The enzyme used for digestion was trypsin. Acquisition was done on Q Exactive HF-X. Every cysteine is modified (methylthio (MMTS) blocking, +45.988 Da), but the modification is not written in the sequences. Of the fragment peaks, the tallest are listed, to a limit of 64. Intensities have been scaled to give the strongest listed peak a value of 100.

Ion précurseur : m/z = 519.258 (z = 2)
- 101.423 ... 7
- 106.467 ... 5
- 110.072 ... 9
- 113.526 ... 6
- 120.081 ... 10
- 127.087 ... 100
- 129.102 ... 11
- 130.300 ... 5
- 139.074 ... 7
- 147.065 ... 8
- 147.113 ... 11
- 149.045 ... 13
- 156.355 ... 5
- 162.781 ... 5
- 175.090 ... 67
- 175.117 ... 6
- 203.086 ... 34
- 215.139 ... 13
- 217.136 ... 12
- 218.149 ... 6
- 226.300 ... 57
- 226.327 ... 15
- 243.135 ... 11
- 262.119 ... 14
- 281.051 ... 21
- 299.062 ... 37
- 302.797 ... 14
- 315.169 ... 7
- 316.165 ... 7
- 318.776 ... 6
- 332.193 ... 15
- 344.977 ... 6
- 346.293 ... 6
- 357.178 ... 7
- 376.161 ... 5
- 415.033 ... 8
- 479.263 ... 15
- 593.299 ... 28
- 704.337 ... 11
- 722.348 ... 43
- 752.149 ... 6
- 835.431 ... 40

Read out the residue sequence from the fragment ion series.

Charge 2+ and m/z 519.258 put the neutral mass of the precursor at 1036.501 Da.

The y ladder begins at 19.018 (water plus a proton) and is read from the C-terminus:
y1 147.113: +128.095 = K
y2 218.149: +71.036 = A
y3 332.193: +114.044 = N
y4 479.263: +147.070 = F
y5 593.299: +114.036 = N
y6 722.348: +129.049 = E
y7 835.431: +113.083 = L/I
Difference between MH+ and the last y ion: 202.08 = possibly A + M, or D + S, or T + T (order not shown)

Reading from the N-terminal end, the b series starts at a proton (1.007):
b2 203.086: +202.079 = possibly A + M, or D + S, or T + T (order not shown)
b3 316.165: +113.079 = L/I

Partial sequence: [202.079 Da]LENFNAK. Each L may be isoleucine.

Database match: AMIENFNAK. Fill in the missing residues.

202.079 Da is AM, whose residues add up to 202.078.
The whole peptide comes to 1036.501 Da, against 1036.501 measured.

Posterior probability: 0.99
Fragment assignments:
a2 175.090
y6 722.348
y7 835.431
b2 203.086
y5 593.299
y4 479.263
y3 332.193
internal NF 262.119
internal IE-CO 215.139
y1-H2O 129.102
internal IE 243.135
y6-H2O 704.337
y1 147.113
F immonium 120.081
internal IEN 357.178
b3 316.165
y3-NH3 315.169
y2 218.149
internal NFN 376.161